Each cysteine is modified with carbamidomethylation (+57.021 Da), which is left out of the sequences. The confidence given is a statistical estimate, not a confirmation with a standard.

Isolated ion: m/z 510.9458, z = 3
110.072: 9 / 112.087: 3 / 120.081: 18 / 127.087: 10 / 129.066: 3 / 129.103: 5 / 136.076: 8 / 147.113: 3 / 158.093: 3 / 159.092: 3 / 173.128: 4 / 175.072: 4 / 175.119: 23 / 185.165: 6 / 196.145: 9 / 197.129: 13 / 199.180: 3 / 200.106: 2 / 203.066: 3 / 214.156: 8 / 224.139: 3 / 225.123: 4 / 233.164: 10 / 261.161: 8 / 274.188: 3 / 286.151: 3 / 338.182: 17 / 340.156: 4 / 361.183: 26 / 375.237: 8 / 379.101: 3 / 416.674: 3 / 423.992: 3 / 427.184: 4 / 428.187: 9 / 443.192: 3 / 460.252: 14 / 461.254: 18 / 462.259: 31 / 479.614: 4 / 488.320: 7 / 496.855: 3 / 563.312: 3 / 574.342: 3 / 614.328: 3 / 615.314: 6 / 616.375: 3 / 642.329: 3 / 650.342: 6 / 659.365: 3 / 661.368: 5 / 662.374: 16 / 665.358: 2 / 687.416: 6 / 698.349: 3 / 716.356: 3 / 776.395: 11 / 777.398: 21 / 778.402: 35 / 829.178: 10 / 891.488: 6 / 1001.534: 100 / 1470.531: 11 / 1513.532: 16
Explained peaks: imm. R-NH3 at 112.087; b2-NH3++ at 127.087; y1-NH3 at 158.093; y1 at 175.119; y3 at 375.237; y4 at 488.320; b5 at 615.314; y5 at 616.375; y6 at 687.416; b6-H2O at 698.349; b6 at 716.356
Proposed sequence: RLDTETQAQILSR, fairly high, 90%
PTMs: none; Molecular formula: C63H111N21O23; Theoretical neutral mass: 1529.8162 Da; Precursor mass error: -0.4 ppm; Explained intensity: 13%; Observed mass: 1529.816 Da; Stretches of unproven order: R1-E5, L11-S12

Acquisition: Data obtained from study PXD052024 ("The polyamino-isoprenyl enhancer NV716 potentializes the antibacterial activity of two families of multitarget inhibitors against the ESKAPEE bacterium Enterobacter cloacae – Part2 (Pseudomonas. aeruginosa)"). The sample was obtained from Pseudomonas aeruginosa BWHPSA046. The sample: strain: PAO1; material: total cell lysate; extract: streptavidin enrichment of desthiobiotin-clicked proteins. The peptides come from proteins digested with trypsin. The measurements were made on Q Exactive Plus. The peak lists were processed by MaxQuant, which moves fragments of known charge to their 1+ m/z.